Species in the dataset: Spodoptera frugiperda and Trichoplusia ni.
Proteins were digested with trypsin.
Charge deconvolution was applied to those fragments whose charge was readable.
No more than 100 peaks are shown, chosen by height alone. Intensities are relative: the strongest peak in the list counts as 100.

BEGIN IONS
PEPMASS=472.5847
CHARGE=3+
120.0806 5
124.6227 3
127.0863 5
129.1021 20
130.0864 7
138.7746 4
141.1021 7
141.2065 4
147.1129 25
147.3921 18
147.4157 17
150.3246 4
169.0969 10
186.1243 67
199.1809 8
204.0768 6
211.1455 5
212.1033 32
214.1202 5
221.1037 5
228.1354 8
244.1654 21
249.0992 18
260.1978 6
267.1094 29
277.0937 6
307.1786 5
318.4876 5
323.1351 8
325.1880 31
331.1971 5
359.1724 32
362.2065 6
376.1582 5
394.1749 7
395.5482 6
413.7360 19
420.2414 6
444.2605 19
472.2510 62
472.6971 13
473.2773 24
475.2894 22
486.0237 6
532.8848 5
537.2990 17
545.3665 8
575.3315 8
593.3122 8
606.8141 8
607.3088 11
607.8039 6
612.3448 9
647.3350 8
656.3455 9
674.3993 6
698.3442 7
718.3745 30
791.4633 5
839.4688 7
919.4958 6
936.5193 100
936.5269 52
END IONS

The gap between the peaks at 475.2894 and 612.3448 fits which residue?
The peaks are 137.0554 apart, matching histidine (H) with residue mass 137.0589.

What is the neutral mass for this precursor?
First m/z − 1.00728, then × 3: 1414.732 Da.

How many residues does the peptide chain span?
Its length is 12 residues.

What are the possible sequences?
NVEHPNLHLNTK, confident

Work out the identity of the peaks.
147.1129 y1+ +K, 362.2065 y3+ +NT, 475.2894 y4+ +L, 612.3448 y5+ +H, 839.4688 y7+ +NL, 420.2414 y7++, 936.5269 y8+ +P, 537.2990 y9++ +H, 214.1202 b2+ +NV, 129.1021 y1-H2O+, 130.0864 y1-NH3+, 919.4958 y8-NH3+, 593.3122 y10-NH3++, 186.1243 a2+, 325.1880 PNL internal, 575.3315 PNLHL internal

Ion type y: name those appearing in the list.
y1, y3, y4, y5, y7, y8 and y9.

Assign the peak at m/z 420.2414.
The peak at m/z 420.2414 is the ion y7++, which here means the last 7 residues (NLHLNTK), charge 2+.

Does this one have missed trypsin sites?
No missed sites.